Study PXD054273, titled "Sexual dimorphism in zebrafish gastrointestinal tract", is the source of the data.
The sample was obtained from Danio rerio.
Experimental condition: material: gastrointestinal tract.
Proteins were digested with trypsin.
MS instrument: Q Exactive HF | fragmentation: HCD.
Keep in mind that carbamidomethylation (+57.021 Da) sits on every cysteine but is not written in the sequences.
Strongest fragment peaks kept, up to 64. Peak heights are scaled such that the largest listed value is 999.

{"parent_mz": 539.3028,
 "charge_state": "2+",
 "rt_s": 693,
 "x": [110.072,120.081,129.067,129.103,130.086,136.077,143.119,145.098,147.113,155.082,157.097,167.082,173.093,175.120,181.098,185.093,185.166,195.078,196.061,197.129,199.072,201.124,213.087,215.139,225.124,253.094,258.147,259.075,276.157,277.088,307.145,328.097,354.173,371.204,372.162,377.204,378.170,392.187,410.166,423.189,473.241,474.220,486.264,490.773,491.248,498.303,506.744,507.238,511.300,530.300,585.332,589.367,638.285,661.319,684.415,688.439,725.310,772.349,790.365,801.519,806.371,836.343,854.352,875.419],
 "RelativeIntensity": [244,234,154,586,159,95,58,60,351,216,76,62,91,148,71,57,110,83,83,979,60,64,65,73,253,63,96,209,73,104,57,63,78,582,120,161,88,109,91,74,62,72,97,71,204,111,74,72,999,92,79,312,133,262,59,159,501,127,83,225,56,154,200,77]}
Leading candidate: EM(ox)LVSNLKK - almost certain
Modified residues: oxidation on M2; Chemical formula: C46H84N12O15S; Theoretical neutral mass: 1076.5900 Da; Mass error: +1.0 ppm; Matched intensity: 22%; Cleavages seen: 4 of 8; Species: Danio rerio; Precursor neutral mass: 1076.591 Da; Order not shown by the fragments: E1-M2, S5-K8
Peak annotations:
129.103 → y1-H2O
130.086 → y1-NH3
147.113 → y1
213.087 → b2-CH4SO
259.075 → b2-H2O
277.088 → b2
372.162 → b3-H2O
530.300 → precursor-H2O^2+
589.367 → y5
688.439 → y6
801.519 → y7